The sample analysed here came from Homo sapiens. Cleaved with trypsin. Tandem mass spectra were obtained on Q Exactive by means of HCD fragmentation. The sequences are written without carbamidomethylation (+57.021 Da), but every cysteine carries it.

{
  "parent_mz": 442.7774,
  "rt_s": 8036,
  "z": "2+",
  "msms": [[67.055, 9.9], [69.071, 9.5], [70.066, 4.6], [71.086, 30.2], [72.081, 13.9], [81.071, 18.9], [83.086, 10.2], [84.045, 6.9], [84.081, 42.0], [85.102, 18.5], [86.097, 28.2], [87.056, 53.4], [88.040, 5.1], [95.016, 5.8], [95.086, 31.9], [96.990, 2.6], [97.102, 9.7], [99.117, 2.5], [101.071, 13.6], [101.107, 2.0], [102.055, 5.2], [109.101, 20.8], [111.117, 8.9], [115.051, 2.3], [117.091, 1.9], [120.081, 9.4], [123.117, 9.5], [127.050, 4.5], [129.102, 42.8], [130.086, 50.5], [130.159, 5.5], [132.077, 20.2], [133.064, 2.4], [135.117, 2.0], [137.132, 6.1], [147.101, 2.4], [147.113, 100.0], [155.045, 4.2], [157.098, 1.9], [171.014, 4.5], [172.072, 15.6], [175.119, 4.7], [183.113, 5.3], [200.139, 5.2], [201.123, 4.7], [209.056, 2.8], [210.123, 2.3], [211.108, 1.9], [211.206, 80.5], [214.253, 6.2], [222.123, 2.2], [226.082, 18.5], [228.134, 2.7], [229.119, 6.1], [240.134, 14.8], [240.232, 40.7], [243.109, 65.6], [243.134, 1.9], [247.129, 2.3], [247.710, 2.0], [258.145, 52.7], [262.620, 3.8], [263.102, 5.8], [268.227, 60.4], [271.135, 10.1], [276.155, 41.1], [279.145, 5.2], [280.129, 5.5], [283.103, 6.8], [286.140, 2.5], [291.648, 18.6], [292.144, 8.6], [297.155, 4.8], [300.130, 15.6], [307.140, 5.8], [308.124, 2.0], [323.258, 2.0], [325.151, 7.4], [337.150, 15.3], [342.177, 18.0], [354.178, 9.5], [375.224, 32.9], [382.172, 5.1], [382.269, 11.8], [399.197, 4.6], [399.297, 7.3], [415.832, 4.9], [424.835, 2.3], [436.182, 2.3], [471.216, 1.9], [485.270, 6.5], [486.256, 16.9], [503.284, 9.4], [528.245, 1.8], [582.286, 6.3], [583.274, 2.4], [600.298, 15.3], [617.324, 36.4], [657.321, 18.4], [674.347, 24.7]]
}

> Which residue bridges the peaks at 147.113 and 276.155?
Here the gap is 129.042, a match for glutamate (E) with its residue mass of 129.043.

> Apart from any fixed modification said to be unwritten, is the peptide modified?
No, nothing to report.

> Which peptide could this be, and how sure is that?
TVPLVVEK [90%]

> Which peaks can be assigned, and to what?
imm P at 70.07, imm V at 72.08, imm E-H2O at 84.05, imm K-NH3 at 84.08, imm L/I at 86.10, imm K at 101.11, imm E at 102.06, y(1)-H2O+ at 129.10, y(1)-NH3+ at 130.09, y(1)+ at 147.11, b(2)-H2O+ at 183.11, b(2)+ at 201.12, y(2)-H2O+ at 258.15, y(2)+ at 276.16, y(3)+ at 375.22

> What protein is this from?
Unconventional myosin-IXa (MYO9A, B2RTY4), residues 2074 to 2081.

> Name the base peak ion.
The signal at m/z 147.113 is annotated y(1)+: the last residue (K), charge 1+.

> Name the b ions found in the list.
b2.

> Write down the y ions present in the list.
y1, y2 and y3.